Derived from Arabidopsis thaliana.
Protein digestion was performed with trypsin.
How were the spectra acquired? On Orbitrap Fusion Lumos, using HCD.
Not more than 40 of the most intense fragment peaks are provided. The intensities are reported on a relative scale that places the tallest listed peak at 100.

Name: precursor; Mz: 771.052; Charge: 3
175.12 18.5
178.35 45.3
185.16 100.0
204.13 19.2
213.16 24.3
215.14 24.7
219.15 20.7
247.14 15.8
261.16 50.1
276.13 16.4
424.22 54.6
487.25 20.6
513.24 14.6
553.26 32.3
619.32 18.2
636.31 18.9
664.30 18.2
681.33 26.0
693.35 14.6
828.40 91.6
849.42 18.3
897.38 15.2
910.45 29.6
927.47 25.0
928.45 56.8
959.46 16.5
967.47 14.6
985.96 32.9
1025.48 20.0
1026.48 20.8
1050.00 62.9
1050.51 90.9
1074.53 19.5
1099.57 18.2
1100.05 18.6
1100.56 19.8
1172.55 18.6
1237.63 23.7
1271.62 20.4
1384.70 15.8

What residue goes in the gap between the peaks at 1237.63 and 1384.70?
They sit 147.07 apart, and that matches phenylalanine (F) (residue mass 147.07).

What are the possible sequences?
IVKDFREYADFVFQEYGGK (99%)

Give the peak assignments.
mz,ion
185.16,a2
828.40,y7
1050.51,y17 2+ 13C
1050.00,y17 2+
928.45,y15 2+
424.22,y4
261.16,y3
985.96,y16 2+
553.26,y5
910.45,y8-NH3
681.33,y6
927.47,y8
213.16,b2
1237.63,b10
219.15,internal FV-CO
1074.53,y9
204.13,y2
1172.55,y10-NH3
664.30,y6-NH3
619.32,b10 2+
276.13,internal FQ
247.14,internal FV
1384.70,b11